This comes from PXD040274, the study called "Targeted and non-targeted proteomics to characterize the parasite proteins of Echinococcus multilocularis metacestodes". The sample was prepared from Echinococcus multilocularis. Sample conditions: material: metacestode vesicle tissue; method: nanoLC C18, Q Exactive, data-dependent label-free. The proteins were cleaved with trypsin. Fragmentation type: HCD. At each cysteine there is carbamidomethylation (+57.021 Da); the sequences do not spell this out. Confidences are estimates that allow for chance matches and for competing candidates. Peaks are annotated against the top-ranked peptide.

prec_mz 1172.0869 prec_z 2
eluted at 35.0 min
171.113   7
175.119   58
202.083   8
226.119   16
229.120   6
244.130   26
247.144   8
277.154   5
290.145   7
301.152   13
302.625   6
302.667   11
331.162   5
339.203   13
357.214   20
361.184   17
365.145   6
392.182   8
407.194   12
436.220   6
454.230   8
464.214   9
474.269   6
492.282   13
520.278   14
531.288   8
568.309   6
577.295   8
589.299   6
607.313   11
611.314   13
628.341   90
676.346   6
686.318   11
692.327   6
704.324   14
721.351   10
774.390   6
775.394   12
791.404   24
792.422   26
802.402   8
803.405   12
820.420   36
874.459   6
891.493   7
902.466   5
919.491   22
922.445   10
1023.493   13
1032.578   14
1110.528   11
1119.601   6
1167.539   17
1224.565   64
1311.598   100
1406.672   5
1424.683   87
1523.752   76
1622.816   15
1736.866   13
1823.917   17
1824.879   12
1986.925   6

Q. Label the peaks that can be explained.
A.
| m/z | ion |
|---|---|
| 175.119 | y1 +R |
| 290.145 | y2 +D |
| 361.184 | y3 +A |
| 474.269 | y4 +I |
| 531.288 | y5 +G |
| 628.341 | y6 +P |
| 791.404 | y7 +Y |
| 922.445 | y8 +M |
| 1023.493 | y9 +T |
| 1110.528 | y10 +S |
| 1167.539 | y11 +G |
| 1224.565 | y12 +G |
| 1311.598 | y13 +S |
| 1424.683 | y14 +L |
| 1523.752 | y15 +V |
| 1622.816 | y16 +V |
| 1736.866 | y17 +N |
| 1823.917 | y18 +S |
| 244.130 | b2 +KD |
| 357.214 | b3 +L |
| 520.278 | b4 +Y |
| 607.313 | b5 +S |
| 721.351 | b6 +N |
| 820.420 | b7 +V |
| 919.491 | b8 +V |
| 1032.578 | b9 +L |
| 1119.601 | b10 +S |
| 611.314 | y6-NH3 |
| 1406.672 | y14-H2O |
| 226.119 | b2-H2O |
| 339.203 | b3-H2O |
| 589.299 | b5-H2O |
| 704.324 | b6-NH3 |
| 802.402 | b7-H2O |
| 902.466 | b8-NH3 |
| 492.282 | a4 |
| 792.422 | a7 |
| 891.493 | a8 |
| 171.113 | int(GI) |
| 202.083 | int(SN) |
| 229.120 | int(DL) |
| 277.154 | int(LY) |
| 301.152 | int(SNV) |
| 365.145 | int(YSN) |
| 392.182 | int(DLY) |
| 454.230 | int(PGIAD) |
| 464.214 | int(YSNV) |

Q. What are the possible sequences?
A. KDLYSNVVLSGGSTMYPGIADR
How sure: confident

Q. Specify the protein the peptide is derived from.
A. Actin cytoplasmic A3 (EmuJ_000406900, A0A068XWU3), residues 291 to 312; number of other genes with the same peptide: 1.

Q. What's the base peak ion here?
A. The peak at m/z 1311.598 is assigned to y13, which represents the last 13 residues (SGGSTMYPGIADR), charge 1+.